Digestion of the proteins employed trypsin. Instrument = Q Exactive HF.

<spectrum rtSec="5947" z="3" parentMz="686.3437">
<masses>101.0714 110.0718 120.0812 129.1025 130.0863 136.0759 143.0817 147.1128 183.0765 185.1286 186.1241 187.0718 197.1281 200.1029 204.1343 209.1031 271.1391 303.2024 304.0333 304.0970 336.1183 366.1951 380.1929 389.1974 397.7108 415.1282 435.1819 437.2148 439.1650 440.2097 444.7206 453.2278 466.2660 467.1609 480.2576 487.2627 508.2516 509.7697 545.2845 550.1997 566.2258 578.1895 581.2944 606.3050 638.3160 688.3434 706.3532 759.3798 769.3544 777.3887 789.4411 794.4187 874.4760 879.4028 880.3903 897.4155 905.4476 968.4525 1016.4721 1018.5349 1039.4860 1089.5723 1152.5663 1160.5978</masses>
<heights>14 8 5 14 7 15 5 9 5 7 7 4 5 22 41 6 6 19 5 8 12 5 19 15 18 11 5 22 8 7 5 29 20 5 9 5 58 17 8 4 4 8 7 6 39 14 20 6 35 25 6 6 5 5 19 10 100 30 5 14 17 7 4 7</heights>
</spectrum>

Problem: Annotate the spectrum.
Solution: 147.1128 (y_1 +K) | 204.1343 (y_2 +G) | 303.2024 (y_3 +V) | 466.2660 (y_4 +Y) | 581.2944 (y_5 +D) | 638.3160 (y_6 +G) | 769.3544 (y_7 +M) | 897.4155 (y_8 +Q) | 968.4525 (y_9 +A) | 1039.4860 (y_10 +A) | 1152.5663 (y_11 +L) | 187.0718 (b_2 +DA) | 437.2148 (b_4 +IH) | 508.2516 (b_5 +A) | 706.3532 (b_7 +PT) | 777.3887 (b_8 +A) | 389.1974 (b_8^2) | 905.4476 (b_9 +Q) | 453.2278 (b_9^2) | 1018.5349 (b_10 +L) | 509.7697 (b_10^2) | 1089.5723 (b_11 +A) | 545.2845 (b_11^2) | 1160.5978 (b_12 +A) | 129.1025 (y_1-H2O) | 130.0863 (y_1-NH3) | 186.1241 (y_2-H2O) | 879.4028 (y_8-H2O) | 880.3903 (y_8-NH3) | 440.2097 (y_8-H2O^2) | 688.3434 (b_7-H2O) | 759.3798 (b_8-H2O) | 380.1929 (b_8-H2O^2) | 480.2576 (a_5) | 143.0817 (AA internal) | 185.1286 (AI internal) | 200.1029 (AQ internal) | 209.1031 (HA internal) | 271.1391 (AAQ internal) | 304.0970 (MGD internal) | 336.1183 (GDY internal) | 467.1609 (MGDY internal) | 101.0714 (imm(Q)) | 110.0718 (imm(H)) | 136.0759 (imm(Y))

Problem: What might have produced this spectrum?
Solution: DAIHAPTAQLAAQMGDYVGK - high

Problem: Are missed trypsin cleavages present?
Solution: The peptide contains none.